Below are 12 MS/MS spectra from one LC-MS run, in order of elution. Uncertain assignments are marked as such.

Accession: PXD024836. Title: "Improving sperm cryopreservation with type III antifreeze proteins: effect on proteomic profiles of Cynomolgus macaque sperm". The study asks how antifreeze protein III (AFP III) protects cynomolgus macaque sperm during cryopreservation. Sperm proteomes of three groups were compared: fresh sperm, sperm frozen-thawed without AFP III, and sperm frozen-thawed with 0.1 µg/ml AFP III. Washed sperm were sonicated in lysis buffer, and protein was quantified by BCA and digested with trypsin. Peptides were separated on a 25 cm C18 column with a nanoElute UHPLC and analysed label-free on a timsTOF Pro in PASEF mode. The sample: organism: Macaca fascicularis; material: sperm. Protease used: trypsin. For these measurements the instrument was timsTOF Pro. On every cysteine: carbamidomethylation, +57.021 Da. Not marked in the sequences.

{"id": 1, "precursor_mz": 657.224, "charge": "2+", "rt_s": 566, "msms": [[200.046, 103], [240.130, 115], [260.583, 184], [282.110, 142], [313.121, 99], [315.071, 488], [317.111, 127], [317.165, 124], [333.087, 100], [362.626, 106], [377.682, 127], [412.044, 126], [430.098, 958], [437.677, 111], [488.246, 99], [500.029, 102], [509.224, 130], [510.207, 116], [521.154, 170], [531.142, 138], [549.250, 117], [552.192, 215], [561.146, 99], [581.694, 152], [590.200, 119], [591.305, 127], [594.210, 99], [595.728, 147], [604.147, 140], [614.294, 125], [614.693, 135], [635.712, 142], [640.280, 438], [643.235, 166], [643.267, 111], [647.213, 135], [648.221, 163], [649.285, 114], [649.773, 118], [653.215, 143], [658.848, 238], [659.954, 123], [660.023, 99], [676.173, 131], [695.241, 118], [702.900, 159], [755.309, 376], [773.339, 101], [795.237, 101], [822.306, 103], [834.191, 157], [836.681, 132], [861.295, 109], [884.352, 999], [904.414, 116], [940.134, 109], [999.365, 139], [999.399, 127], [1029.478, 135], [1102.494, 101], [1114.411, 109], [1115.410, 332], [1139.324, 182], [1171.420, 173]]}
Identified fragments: y7 at 884.352, b4 at 430.098, b3 at 315.071, y5 at 640.280, y6 at 755.309, b10 at 1139.324, p-H2O 2+ at 648.221, b7 at 834.191, y8 at 999.365, b2-H2O at 200.046
Potential peptides:
1. CGD[-18.0106]DEDCFTGR [70%]

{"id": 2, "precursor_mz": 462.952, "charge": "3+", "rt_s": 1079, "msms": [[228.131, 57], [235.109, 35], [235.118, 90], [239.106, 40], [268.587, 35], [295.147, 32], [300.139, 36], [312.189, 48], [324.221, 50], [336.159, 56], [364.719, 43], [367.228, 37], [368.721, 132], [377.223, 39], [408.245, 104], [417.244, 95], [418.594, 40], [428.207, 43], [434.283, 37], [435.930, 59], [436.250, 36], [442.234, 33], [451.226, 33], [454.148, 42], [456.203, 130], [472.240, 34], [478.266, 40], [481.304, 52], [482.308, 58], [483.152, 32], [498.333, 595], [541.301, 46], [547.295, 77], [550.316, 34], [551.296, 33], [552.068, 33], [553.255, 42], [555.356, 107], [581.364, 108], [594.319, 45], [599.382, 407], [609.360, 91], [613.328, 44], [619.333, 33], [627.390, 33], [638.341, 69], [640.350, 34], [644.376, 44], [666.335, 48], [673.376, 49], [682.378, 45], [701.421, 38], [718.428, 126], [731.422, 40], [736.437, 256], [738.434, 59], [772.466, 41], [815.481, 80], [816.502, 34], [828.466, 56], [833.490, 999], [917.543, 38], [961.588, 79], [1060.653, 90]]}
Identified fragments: y7 at 833.490, y4 at 498.333, y5 at 599.382, y6 at 736.437, y6 2+ at 368.721, y6-H2O at 718.428, y5-H2O at 581.364, y7-H2O 2+ at 408.245, y7 2+ at 417.244, internal PH at 235.118, y9 at 1060.653, y7-H2O at 815.481, y8 at 961.588, b2 at 228.131, y8 2+ at 481.304, internal TPL at 312.189, b8-H2O 2+ at 436.250
Potential peptides:
1. VQVVKPHTPLIR [99%]
Mods: none; Theoretical neutral mass: 1385.8507 Da; Termini: one end was not made by the enzyme; Order not fixed by the main ion series: V1-Q2, P9-R12

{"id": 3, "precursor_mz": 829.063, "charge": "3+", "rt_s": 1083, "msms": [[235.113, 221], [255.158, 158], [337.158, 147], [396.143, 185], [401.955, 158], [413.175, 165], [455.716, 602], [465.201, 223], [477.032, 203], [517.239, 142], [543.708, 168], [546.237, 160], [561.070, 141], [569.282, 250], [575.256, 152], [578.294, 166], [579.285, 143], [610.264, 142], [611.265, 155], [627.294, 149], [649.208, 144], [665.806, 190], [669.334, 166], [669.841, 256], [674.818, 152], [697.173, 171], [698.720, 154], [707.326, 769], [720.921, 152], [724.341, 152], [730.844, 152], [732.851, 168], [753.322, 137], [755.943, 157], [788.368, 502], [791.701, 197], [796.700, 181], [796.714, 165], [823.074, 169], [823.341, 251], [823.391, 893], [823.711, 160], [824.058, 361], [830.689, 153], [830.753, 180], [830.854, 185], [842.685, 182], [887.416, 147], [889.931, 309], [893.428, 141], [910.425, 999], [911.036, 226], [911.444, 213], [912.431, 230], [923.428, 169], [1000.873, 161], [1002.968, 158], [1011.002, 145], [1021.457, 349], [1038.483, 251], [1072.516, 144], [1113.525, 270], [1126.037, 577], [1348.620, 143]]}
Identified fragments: y8 at 910.425, p-NH3 3+ at 823.391, b6 at 707.326, y8 2+ at 455.716, y20 2+ at 1126.037, b14 2+ at 788.368, y9-NH3 at 1021.457, y16 2+ at 889.931, y12 2+ 13C at 669.841, y9 at 1038.483, y10 2+ at 569.282, b4 at 465.201, b2 at 235.113, b12-H2O 2+ at 665.806, p-H2O 3+ at 823.074, b5 at 578.294, y12 2+ at 669.334, y21 3+ at 796.714, b12 2+ at 674.818, b13 2+ at 724.341, internal HAQ at 337.158, b8-H2O at 887.416, y18 2+ at 1011.002, b12 at 1348.620, b9 2+ at 517.239
Potential peptides:
1. PHTELEPTQDSLVQPESHAQNK [90%]
Mods: none; Theoretical neutral mass: 2484.1881 Da; Termini: one end was not made by the enzyme; Order not fixed by the main ion series: T3-E4, P7-Q9, S11-L12, P15-K22

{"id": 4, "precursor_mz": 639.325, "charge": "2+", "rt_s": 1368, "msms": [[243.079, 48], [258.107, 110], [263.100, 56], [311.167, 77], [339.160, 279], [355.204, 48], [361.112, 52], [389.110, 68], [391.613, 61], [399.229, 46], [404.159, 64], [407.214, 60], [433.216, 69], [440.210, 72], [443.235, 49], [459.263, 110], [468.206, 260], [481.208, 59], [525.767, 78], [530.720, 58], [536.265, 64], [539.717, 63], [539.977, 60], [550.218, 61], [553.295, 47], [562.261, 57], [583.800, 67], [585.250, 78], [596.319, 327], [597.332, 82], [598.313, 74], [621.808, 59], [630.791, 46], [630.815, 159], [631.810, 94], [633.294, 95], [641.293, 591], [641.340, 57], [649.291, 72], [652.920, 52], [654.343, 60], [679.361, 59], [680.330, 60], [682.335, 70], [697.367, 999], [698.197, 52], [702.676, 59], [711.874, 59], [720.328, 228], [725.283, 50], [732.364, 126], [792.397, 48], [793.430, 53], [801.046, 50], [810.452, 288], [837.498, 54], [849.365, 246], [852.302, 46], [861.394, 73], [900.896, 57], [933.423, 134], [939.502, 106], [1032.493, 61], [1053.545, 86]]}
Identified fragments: y6 at 697.367, y5 at 596.319, y7 at 810.452, b3 at 339.160, b4 at 468.206, p-NH3 2+ at 630.815, b8 at 933.423, internal QE at 258.107, y4 at 459.263, y8 at 939.502, y9-NH3 2+ at 525.767, a3 at 311.167, a4 at 440.210, b6 at 682.335, b9 at 1032.493, y6-NH3 at 680.330, a6 at 654.343, y6-H2O at 679.361, y7-NH3 at 793.430
Potential peptides:
1. [-18.0106]-EVQEITHNVAR [70%]

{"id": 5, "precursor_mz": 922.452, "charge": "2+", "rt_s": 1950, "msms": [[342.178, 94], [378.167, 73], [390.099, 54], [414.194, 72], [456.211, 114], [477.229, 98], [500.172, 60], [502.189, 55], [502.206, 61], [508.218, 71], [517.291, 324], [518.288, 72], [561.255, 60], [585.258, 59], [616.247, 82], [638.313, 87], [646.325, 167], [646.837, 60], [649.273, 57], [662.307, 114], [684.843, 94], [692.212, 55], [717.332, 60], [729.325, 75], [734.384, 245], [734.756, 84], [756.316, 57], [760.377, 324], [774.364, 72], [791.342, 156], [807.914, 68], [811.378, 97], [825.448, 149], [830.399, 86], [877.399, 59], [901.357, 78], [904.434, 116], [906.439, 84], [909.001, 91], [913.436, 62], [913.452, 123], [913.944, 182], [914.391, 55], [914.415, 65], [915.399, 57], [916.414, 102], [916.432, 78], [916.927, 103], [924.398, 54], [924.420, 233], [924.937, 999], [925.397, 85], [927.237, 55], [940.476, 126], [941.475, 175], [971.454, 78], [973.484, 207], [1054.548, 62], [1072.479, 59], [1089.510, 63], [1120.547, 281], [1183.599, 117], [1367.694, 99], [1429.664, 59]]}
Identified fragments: p-NH3 2+ at 913.944, b7 at 791.342, y7 at 825.448, y8 at 940.476, p-H2O 2+ at 913.452, b8 at 904.434, b6 at 662.307, y12 at 1367.694, b4 at 477.229, b3 at 378.167
Potential peptides:
1. ETFVGQELN[+0.9840]NTNVHLK [65%]

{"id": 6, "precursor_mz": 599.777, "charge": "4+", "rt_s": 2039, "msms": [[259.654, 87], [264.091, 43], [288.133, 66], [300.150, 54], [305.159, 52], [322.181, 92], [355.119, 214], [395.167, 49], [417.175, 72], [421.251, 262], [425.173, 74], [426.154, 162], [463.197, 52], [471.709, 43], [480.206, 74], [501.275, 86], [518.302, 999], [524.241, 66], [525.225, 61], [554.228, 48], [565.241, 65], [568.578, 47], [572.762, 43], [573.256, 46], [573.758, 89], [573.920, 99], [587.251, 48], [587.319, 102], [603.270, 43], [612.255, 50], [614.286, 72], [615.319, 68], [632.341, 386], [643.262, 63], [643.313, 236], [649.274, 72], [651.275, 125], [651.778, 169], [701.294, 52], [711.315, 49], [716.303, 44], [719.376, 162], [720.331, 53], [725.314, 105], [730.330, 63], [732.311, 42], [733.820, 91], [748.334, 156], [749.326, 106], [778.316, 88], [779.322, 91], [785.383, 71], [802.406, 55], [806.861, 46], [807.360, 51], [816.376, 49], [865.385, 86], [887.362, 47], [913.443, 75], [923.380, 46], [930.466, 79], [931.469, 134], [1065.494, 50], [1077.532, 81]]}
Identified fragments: y4 at 518.302, y5 at 632.341, y3 at 421.251, b3-NH3 at 355.119, b11-NH3 2+ at 651.778, b4-NH3 at 426.154, y6 at 719.376, b7-H2O at 748.334, b11-H2O 2+ at 651.275, b7-NH3 at 749.326, b12-NH3 2+ at 725.314, y2 at 322.181, b12 2+ at 733.820, y4 2+ at 259.654, y4-NH3 at 501.275, y9 at 1077.532, y8 at 930.466, y8-NH3 at 913.443, b4-H2O at 425.173, y7-NH3 at 785.383, y5-NH3 at 615.319, internal TW at 288.133, b5-H2O at 524.241, b5-NH3 at 525.225, y7 at 802.406, internal SHHT at 463.197, y2-NH3 at 305.159, y13-NH3 2+ at 807.360, b6-NH3 at 612.255, b10-NH3 2+ at 587.251, internal HTWE at 554.228, y13-H2O 2+ at 806.861
Potential peptides:
1. QENAVSHHTWEFQT[-18.0106]SNPVFR [40%]

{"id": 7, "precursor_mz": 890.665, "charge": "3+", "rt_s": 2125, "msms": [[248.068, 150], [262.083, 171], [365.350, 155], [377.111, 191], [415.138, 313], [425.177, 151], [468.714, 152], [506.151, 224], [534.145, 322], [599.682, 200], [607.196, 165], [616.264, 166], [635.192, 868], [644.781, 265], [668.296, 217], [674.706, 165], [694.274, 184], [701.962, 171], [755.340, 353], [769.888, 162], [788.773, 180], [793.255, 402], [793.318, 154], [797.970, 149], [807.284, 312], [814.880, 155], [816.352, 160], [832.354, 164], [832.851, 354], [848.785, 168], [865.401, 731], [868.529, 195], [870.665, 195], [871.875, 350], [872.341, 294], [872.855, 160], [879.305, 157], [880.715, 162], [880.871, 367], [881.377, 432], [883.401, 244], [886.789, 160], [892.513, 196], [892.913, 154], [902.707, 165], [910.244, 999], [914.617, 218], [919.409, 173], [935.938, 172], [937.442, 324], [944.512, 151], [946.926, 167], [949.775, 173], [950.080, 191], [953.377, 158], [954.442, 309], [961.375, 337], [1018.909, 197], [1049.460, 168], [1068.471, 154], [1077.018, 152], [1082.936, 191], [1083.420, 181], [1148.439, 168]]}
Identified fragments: b7 at 910.244, b5 at 635.192, y7-H2O at 865.401, y16 2+ 13C at 881.377, y16 2+ at 880.871, y6 at 755.340, y16-H2O 2+ at 871.875, internal CEED at 534.145, y8 at 954.442, y11-NH3 2+ at 644.781, y7 at 883.401, b4 at 506.151, b3 at 377.111, y19 2+ at 1082.936, y10-NH3 2+ at 616.264, a5 at 607.196, y15 2+ at 832.354, y9-NH3 at 1068.471, y8-H2O 2+ at 468.714
Potential peptides:
1. DTCEEDCPGST[-18.0106]MGYMAQSTQYEK [20%]
2. DTCEEDCPGS[-18.0106]TMGYMAQSTQYEK [15%]
Same sequence; the site is what is uncertain.

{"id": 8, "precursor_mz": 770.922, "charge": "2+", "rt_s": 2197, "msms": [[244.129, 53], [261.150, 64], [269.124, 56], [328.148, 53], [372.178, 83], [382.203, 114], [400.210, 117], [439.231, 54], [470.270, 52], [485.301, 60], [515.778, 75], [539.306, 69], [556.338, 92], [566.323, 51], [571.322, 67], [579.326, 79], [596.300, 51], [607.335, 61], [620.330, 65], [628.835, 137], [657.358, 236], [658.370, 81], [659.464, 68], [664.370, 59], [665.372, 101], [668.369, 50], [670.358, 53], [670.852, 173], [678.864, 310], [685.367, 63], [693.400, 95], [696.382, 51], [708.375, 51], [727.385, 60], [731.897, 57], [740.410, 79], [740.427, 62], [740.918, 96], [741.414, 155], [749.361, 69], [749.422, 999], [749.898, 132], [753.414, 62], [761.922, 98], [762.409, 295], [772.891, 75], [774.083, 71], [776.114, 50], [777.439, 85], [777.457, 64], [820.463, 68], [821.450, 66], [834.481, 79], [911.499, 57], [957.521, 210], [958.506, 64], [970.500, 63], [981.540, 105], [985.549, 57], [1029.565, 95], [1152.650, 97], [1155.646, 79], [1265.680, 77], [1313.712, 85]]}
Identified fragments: y12 2+ at 678.864, p-NH3 2+ at 762.409, y7 at 957.521, b5 at 400.210, b5-H2O at 382.203, b10 at 981.540, p-H2O 2+ at 761.922, b11 at 1152.650, b9 at 834.481, y6 at 820.463, y9 2+ at 571.322, y2 at 261.150, y12-NH3 2+ at 670.358, y2-NH3 at 244.129, b7-H2O at 566.323
Potential peptides:
1. ALTGGIAHLFK[+43.0058]QNK [85%]
Mods: carbamylation on K11; Theoretical neutral mass: 1539.8522 Da; Order not fixed by the main ion series: A1-L2, T3-G5, I6-A7, N13-K14

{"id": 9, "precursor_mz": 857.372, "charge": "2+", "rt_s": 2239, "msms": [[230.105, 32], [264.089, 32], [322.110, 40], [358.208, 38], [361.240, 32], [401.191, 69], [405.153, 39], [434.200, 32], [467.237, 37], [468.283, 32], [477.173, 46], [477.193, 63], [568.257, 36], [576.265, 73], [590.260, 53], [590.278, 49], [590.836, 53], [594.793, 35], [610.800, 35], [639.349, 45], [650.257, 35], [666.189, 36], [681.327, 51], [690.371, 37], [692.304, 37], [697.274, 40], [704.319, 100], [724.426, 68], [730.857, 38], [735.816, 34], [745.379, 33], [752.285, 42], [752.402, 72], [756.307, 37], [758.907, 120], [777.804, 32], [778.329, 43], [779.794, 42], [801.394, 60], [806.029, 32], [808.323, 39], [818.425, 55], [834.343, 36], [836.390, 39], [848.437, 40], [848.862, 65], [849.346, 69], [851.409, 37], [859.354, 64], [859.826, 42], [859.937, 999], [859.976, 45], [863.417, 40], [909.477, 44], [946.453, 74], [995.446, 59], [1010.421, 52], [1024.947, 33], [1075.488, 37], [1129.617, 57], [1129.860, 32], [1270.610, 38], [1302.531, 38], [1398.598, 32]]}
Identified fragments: y6 at 704.319, y8 at 946.453, y5 at 576.265, p-NH3 2+ at 848.862, b8 at 1010.421, y9 at 1075.488, y11 at 1398.598
Potential peptides:
1. PFACYEEIQSQADR [55%]

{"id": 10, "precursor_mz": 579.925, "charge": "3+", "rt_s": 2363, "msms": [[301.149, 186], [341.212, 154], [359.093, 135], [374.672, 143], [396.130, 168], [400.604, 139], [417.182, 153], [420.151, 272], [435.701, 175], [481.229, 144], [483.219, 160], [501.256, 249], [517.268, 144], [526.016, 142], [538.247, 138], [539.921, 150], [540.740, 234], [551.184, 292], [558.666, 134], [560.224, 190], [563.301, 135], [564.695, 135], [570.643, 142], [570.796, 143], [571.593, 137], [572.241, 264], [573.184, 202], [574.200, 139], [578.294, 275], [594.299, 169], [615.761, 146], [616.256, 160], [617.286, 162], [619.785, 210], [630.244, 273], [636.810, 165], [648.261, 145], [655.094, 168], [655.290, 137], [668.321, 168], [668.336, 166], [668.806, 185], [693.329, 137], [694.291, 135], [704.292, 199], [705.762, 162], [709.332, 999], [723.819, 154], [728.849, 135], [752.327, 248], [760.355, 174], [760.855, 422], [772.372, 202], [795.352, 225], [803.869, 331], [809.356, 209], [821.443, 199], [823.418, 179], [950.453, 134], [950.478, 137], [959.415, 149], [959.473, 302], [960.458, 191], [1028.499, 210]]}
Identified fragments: y6 at 709.332, y14 2+ at 803.869, y8 at 959.473, b5 at 551.184, y5 at 578.294, internal SGQM[+15.9949] at 420.151, b10-NH3 2+ at 572.241, y14-NH3 2+ at 795.352, internal NSV at 301.149, y13 2+ at 760.355, y10 2+ at 594.299
Potential peptides:
1. MSGQM[+15.9949]VEHLMNSVMK [80%]

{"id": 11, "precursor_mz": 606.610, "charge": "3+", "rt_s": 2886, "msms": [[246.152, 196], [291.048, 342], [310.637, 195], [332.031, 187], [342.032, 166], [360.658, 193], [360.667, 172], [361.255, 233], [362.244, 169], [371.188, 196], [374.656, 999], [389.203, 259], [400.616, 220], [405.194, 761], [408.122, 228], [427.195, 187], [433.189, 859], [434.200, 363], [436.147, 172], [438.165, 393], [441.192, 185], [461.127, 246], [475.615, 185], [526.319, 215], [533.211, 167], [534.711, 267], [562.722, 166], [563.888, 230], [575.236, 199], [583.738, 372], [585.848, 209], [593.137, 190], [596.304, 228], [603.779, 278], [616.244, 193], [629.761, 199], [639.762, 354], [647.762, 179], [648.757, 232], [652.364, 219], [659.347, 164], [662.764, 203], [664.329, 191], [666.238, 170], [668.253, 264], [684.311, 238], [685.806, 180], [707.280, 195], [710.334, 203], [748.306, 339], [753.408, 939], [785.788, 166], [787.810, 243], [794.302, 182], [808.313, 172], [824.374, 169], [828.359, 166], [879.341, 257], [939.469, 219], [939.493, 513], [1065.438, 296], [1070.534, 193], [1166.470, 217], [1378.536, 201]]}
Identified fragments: b7 2+ at 374.656, y6 at 753.408, b5-H2O at 433.189, y7 at 939.493, b10 2+ at 583.738, b7 at 748.306, b9 at 1065.438, b8 at 879.341, y10 2+ at 684.311, y5 at 652.364, b10 at 1166.470, b10-NH3 2+ at 575.236, b6-NH3 2+ at 310.637, y8 at 1070.534, b11 2+ at 647.762, b9 2+ at 533.211
Potential peptides:
1. QAGGHWE[-18.0106]MWTQYITK [25%]

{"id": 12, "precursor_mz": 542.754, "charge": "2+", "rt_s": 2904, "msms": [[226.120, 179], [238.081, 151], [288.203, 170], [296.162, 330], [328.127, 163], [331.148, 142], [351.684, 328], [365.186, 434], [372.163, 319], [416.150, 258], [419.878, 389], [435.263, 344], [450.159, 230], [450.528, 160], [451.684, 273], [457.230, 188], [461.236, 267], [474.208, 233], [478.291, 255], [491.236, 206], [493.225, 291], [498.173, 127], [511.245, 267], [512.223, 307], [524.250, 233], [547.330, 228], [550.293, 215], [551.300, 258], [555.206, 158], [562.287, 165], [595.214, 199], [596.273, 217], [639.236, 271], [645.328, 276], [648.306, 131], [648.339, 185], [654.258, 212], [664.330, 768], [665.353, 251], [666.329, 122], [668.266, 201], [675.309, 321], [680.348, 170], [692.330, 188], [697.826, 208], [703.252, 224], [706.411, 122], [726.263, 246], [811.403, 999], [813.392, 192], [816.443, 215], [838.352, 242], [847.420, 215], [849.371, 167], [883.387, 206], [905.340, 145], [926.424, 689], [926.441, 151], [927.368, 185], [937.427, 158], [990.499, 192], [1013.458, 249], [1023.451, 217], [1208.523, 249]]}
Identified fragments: y6 at 811.403, y5 at 664.330, y3 at 435.263, y8 at 1013.458, y4 at 550.293, y2 at 288.203, y7 at 926.441
Potential peptides:
1. ASDFNDFIR [99%]
Mods: none; Theoretical neutral mass: 1083.4985 Da; Termini: one end was not made by the enzyme; Order not fixed by the main ion series: I8-R9